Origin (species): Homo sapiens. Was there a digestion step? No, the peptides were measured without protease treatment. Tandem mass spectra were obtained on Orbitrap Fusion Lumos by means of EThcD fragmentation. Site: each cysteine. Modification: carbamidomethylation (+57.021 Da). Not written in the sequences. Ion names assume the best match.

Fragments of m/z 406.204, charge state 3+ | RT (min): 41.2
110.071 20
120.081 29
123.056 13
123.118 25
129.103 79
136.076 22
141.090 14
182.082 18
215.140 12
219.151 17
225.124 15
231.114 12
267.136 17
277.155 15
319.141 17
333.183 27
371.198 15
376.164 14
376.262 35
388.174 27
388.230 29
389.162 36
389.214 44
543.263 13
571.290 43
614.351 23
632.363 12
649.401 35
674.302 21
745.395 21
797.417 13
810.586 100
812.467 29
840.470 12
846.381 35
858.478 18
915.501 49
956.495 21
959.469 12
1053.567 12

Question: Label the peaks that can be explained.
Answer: 110.071 imm(H), 136.076 imm(Y), 182.082 y1, 215.140 a2, 225.124 b2-H2O, 319.141 y2, 376.164 y3, 614.351 c5, 745.395 c6, 846.381 y7, 858.478 c7, 915.501 c8, 959.469 z8+H

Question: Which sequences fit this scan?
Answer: EIKPEMIGHY, 99%

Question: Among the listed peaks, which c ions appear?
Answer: c5, c6, c7 and c8.

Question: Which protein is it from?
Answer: Small ribosomal subunit protein uS19 (RPS15, P62841), residues 106 to 115.

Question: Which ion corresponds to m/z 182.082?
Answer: The peak at m/z 182.082 is assigned to y1, which represents the last residue (Y), charge 1+.